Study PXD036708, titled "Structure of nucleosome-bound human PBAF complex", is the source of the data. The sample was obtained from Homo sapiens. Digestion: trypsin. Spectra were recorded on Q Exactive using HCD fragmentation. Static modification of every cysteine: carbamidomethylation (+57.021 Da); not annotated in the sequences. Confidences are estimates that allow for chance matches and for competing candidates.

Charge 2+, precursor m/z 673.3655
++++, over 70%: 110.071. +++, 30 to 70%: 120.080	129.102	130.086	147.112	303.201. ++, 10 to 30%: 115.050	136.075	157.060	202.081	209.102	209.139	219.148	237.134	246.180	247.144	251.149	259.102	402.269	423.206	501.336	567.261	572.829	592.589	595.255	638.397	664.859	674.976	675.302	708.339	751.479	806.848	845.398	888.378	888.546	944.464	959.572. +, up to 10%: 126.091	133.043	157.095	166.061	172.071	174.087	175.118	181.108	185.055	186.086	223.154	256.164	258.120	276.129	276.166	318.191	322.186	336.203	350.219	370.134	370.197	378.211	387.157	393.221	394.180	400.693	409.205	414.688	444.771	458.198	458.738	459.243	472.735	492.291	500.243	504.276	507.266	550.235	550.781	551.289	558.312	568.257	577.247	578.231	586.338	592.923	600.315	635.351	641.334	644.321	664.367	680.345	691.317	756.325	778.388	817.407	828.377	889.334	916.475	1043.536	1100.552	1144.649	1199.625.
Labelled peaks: imm H (110.071); y1-H2O+ (129.102); y1-NH3+ (130.086); y1+ (147.112); int. VG (157.095); int. NG (172.071); a2+ (174.087); int. AH-CO (181.108); b2-NH3+ (185.055); int. GQ (186.086); b2+ (202.081); int. AH (209.102); int. HV-CO (209.139); int. HI-CO (223.154); int. HV (237.134); y2+ (246.180); int. HI (251.149); int. VVG (256.164); b3+ (259.102); y3+ (303.201); int. AHI (322.186); int. HVV (336.203); int. IHV (350.219); b4-NH3+ (370.134); b4+ (387.157); int. HVVG (393.221); int. GQAH (394.180); y4+ (402.269); b8-NH3++ (414.688); b8++ (423.206); y8++ (444.771); b5+ (458.198); int. AHIH (459.243); b9++ (472.735); y5+ (501.336); b11++ (550.781); a6+ (567.261); y11++ (572.829); b6-H2O+ (577.247); b6-NH3+ (578.231); b6+ (595.255); b12++ (600.315); y6+ (638.397); precursor-H2O++ (664.367); precursor-NH3++ (664.859); a7+ (680.345); b7-NH3+ (691.317); b7+ (708.339); y7+ (751.479); a8+ (817.407); b8-NH3+ (828.377); b8+ (845.398); a9+ (916.475); b9+ (944.464); y9+ (959.572); b10+ (1043.536); b11+ (1100.552); y11+ (1144.649); b12+ (1199.625)
Rank 1: SNGQAHIHVVGVK
Conf.: very high, 99%
Alternative assignments: none close
PTMs: none | Monoisotopic mass: 1344.7262 Da | Precursor mass error: -7.3 ppm | Intensity explained: 68% | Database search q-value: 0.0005 | Species: Homo sapiens | Peptide ends: one end was not made by the enzyme | Residues the ladder does not order: S1-N2